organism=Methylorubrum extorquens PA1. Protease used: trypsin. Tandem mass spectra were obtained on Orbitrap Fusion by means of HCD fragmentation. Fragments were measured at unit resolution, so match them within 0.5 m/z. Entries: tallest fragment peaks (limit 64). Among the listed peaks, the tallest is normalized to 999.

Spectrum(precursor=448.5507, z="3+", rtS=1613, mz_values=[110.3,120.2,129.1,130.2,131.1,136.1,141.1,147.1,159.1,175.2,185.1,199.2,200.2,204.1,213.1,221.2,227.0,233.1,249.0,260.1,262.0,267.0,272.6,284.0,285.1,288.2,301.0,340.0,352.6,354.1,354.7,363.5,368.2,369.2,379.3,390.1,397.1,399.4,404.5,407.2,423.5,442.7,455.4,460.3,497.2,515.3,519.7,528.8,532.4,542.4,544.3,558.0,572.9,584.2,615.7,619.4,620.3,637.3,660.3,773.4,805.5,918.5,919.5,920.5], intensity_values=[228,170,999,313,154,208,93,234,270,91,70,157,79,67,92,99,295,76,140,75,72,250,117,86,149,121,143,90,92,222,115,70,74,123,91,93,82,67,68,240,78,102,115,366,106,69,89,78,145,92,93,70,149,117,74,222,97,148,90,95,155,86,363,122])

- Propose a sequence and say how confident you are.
    GTEHPDYHFIK (high)

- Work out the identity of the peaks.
  147.1 y1; 544.3 y4; 919.5 y7; 460.3 y7 2+; 528.8 y8 2+; 159.1 b2; 288.2 b3; 213.1 b4 2+; 637.3 b6; 129.1 y1-H2O; 141.1 b2-H2O; 407.2 y3 or b4-H2O; 442.7 parent-H2O 3+; 120.2 Imm-F; 136.1 Imm-Y; 920.5 y7 iso1